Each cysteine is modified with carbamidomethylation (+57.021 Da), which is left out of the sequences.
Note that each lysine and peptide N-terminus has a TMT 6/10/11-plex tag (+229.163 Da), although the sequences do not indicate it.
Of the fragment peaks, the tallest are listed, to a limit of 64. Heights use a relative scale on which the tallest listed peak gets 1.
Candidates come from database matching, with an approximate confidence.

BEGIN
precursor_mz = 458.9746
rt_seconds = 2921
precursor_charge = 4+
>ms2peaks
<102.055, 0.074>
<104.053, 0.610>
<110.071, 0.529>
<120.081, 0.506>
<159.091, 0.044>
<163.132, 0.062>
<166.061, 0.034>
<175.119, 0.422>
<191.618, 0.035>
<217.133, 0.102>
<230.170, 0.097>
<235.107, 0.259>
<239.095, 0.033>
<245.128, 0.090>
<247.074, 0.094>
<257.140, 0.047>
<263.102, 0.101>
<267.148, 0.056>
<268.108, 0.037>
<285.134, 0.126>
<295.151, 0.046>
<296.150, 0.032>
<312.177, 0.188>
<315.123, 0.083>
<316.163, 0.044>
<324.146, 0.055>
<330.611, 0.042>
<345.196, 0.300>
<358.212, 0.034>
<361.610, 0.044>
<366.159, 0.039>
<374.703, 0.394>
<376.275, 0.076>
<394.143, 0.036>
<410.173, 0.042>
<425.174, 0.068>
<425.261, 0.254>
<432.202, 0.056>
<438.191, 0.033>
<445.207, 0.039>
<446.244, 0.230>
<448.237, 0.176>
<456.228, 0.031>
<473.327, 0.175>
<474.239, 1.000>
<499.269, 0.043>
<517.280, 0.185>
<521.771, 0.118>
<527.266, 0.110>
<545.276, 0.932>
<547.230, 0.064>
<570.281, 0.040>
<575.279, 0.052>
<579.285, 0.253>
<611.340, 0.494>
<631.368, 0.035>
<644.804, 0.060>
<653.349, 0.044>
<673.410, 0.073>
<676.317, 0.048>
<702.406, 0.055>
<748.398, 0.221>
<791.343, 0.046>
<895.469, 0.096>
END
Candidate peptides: {"DEAMDFFHWLHR": "confident"}
Molecular formula: C82[13C]4H118N21[15N]O21S
Precursor error: +1.4 ppm
Intensity explained: 85%
Cleavages seen: 11 of 11
Precursor neutral mass: 1831.869 Da
Matched peaks: 102.055 is immonium E, 104.053 is immonium M, 110.071 is immonium H, 120.081 is immonium F, 159.091 is immonium W, 175.119 is y1, 230.170 is tag ion, 235.107 is int. DF-CO, 247.074 is int. MD, 257.140 is int. FH-CO, 263.102 is int. DF, 285.134 is int. FH, 295.151 is y2-NH3, 296.150 is int. HW-CO, 312.177 is y2, 324.146 is int. HW, 345.196 is b1, 374.703 is y5 2+, 394.143 is int. MDF, 410.173 is int. DFF, 425.261 is y3, 432.202 is int. FFH, 446.244 is a2, 448.237 is y6 2+, 456.228 is b2-H2O, 474.239 is b2, 517.280 is a3, 521.771 is y7 2+, 527.266 is b3-H2O, 545.276 is b3, 547.230 is int. DFFH, 570.281 is y8-H2O 2+, 579.285 is y8 2+, 611.340 is y4, 644.804 is y9 2+, 676.317 is b4, 748.398 is y5, 791.343 is b5, 895.469 is y6

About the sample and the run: The sample under study is from Oceanidesulfovibrio marinus. Conditions of this sample: run type: fraction series; strain: CS1; material: cells. The enzyme used for digestion was trypsin. Instrument: Q Exactive Plus; fragmentation: HCD.